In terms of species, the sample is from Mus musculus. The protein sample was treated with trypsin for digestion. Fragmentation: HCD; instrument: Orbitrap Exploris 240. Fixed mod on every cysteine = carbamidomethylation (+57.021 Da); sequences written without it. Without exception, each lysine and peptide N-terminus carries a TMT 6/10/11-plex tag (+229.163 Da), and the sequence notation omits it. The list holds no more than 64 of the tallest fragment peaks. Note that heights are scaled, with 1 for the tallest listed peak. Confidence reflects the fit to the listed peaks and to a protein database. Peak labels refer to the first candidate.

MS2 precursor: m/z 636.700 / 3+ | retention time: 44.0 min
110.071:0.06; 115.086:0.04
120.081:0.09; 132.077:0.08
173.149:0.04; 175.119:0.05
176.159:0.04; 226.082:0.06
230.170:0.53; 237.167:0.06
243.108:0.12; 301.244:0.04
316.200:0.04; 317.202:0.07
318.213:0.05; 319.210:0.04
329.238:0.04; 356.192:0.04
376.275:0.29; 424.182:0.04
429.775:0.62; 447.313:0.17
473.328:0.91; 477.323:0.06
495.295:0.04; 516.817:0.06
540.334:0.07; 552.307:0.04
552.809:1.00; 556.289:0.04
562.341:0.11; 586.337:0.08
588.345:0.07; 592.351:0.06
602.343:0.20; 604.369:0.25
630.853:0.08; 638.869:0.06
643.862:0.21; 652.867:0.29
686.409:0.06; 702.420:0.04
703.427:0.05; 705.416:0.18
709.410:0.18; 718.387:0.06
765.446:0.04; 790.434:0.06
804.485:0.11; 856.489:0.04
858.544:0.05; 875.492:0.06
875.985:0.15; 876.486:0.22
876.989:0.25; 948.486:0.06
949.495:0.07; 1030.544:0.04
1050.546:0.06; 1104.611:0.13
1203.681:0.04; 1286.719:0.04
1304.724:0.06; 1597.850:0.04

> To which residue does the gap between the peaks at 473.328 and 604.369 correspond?
With a residue mass of 131.040, methionine (M) matches the gap of 131.041.

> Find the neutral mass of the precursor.
Evaluating 3 × (m/z − 1.00728) gives 1907.078 Da.

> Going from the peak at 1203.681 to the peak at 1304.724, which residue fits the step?
With a residue mass of 101.048, threonine (T) matches the gap of 101.043.

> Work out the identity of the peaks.
- y1, 376.275
- y2, 473.328
- y2(2+), 237.167
- y3, 604.369
- y4, 705.416
- y5, 804.485
- y7, 1050.546
- y10(2+), 790.434
- b1, 329.238
- b4, 858.544
- b4(2+), 429.775
- b5(2+), 495.295
- b6, 1104.611
- b6(2+), 552.809
- b7, 1203.681
- b7(2+), 602.343
- b8, 1304.724
- b8(2+), 652.867
- b9(2+), 718.387
- b8-H2O, 1286.719
- b8-H2O(2+), 643.862
- a1, 301.244
- tag ion, 230.170

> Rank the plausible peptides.
- VKGDMDVTMPK, almost certain

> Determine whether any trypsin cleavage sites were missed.
1, located after K2.